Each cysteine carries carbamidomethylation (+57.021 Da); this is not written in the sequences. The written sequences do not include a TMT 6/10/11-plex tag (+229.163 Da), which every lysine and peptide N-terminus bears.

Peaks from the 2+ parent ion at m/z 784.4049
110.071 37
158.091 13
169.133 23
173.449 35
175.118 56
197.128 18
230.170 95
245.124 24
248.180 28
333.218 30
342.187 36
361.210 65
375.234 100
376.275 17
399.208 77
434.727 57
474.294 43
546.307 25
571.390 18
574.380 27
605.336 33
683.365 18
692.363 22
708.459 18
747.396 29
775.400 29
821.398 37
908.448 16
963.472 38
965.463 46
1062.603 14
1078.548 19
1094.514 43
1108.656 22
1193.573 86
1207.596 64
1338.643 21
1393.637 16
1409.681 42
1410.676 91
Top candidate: MLMSESGIDLSR
Confidence: 0.99
Runners-up: n/a
Modified residues: only the fixed ones
Calculated monoisotopic mass: 1566.7949 Da
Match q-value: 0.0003
Order taken from the database: L10-S11
Peak labels:
m/z 175.118: y1
m/z 375.234: y3
m/z 747.396: y7
m/z 963.472: y9
m/z 1094.514: y10
m/z 1207.596: y11
m/z 361.210: b1
m/z 474.294: b2
m/z 605.336: b3
m/z 692.363: b4
m/z 908.448: b6
m/z 965.463: b7
m/z 1078.548: b8
m/z 1193.573: b9
m/z 158.091: y1-17
m/z 245.124: y2-17
m/z 333.218: a1
m/z 775.400: precursor-18^2+
m/z 230.170: tag ion

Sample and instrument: The sample under study is from Arabidopsis thaliana. Experimental condition: material: seedling. Proteins were subjected to digestion with trypsin. Instrument = Q Exactive; fragmentation = HCD.